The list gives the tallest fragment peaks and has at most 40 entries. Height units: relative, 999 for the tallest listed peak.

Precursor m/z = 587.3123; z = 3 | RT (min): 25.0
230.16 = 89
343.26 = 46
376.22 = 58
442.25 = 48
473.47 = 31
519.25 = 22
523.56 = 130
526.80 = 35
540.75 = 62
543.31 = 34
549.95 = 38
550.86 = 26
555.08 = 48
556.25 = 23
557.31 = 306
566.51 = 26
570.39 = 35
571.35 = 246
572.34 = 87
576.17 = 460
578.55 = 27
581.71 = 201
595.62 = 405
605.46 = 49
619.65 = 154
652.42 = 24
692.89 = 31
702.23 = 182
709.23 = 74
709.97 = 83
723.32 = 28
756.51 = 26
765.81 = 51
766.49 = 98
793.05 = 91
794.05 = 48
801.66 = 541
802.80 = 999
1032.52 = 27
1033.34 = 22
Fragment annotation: -
Putative IDs: unknown
Neutral mass: 1758.915 Da

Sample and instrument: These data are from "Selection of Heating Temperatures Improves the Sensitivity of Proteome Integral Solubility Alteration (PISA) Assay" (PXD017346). Sample: Homo sapiens. The study evaluates how the choice of heating temperatures affects the sensitivity of the proteome integral solubility alteration (PISA) thermal shift assay. Human cell line lysate was treated with a ligand (here 10 mM NAD) or control, heated at selected temperatures (52 and 54 °C), and the soluble fractions were compared by TMT-based quantitative proteomics. Proteins were digested with trypsin. Spectra were acquired by CID fragmentation; the instrument was Orbitrap Fusion. Fragments were measured at unit resolution, so match them within 0.5 m/z.